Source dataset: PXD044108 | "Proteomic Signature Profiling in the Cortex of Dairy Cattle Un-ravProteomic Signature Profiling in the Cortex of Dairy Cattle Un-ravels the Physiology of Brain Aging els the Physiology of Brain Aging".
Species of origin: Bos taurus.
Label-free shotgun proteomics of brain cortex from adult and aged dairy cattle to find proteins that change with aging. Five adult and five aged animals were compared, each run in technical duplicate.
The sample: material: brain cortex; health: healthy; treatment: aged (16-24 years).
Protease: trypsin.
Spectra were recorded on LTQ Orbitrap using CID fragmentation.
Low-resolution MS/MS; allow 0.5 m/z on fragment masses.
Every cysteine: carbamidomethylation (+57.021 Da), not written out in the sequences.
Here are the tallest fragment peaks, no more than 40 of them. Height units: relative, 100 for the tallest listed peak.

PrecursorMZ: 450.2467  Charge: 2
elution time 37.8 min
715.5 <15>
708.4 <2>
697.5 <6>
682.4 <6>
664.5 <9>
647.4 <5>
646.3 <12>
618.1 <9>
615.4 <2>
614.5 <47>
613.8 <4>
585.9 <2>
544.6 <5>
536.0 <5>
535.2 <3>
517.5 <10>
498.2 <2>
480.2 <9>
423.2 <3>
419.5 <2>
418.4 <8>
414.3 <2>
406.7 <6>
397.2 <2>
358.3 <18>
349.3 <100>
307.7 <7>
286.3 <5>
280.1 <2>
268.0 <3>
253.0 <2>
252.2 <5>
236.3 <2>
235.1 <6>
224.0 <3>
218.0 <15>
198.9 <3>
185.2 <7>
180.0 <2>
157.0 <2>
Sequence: SPTPVAEAK
Certainty: 0.99
PTMs: none
Calculated mass: 898.4760 Da
Share of listed intensity explained: 69%
Bonds covered: 5 of 8
Organism: Bos taurus
Neutral mass: 898.479 Da
Ion assignments: y2+ = 218.0; y4+ = 418.4; y5+ = 517.5; y6+ = 614.5; y7+ = 715.5; y7++ = 358.3; b2+ = 185.2; b3+ = 286.3; b7+ = 682.4; y7-H2O+ = 697.5; y7-H2O++ = 349.3; b7-H2O+ = 664.5; y4+ isotope = 419.5; y6+ isotope = 615.4